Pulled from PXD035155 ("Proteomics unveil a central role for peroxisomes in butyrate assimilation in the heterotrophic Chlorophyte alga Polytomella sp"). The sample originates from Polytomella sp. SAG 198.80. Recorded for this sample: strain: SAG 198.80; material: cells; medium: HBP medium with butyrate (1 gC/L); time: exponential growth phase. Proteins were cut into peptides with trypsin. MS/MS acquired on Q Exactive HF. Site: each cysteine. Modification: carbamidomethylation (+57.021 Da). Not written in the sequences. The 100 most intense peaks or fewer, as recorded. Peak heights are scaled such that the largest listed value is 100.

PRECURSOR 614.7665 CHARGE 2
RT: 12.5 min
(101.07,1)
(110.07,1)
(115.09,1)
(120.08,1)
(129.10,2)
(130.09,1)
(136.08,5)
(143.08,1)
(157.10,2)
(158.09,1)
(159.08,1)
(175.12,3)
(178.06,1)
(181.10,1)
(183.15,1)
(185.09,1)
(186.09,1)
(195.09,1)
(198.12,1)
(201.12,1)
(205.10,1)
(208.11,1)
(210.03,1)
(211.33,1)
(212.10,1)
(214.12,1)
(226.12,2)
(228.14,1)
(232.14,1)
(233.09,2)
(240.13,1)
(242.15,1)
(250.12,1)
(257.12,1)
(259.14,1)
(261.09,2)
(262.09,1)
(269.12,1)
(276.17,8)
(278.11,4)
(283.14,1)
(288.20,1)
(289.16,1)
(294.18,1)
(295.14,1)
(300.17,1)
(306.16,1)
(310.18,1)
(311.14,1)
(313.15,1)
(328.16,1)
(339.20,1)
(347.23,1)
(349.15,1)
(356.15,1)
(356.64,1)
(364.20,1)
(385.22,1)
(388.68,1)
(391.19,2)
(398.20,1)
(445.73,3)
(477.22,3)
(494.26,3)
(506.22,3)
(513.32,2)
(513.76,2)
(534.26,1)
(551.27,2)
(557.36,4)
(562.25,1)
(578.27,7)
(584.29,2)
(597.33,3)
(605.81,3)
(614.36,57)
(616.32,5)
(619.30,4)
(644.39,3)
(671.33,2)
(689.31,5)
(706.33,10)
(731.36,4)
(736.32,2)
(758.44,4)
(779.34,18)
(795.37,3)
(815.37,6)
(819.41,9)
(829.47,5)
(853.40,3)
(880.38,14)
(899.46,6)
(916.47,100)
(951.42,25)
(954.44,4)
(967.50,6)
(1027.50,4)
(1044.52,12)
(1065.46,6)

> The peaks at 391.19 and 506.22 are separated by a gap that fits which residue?
The interval measures 115.03 and matches aspartate (D), residue mass 115.03.

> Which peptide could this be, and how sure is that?
YNATCLDDTR
Conf.: very high

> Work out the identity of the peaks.
951.42,y8
779.34,y6
880.38,y7
276.17,y2
1065.46,y9
136.08,imm(Y)
619.30,y5
278.11,b2
506.22,y4
175.12,y1
391.19,y3
261.09,b2-NH3
250.12,a2
349.15,b3
158.09,y1-NH3
262.09,b2-NH3 isotope
259.14,y2-NH3

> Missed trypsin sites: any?
No.

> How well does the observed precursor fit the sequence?
Error -0.5 ppm vs. calculated m/z 614.7668.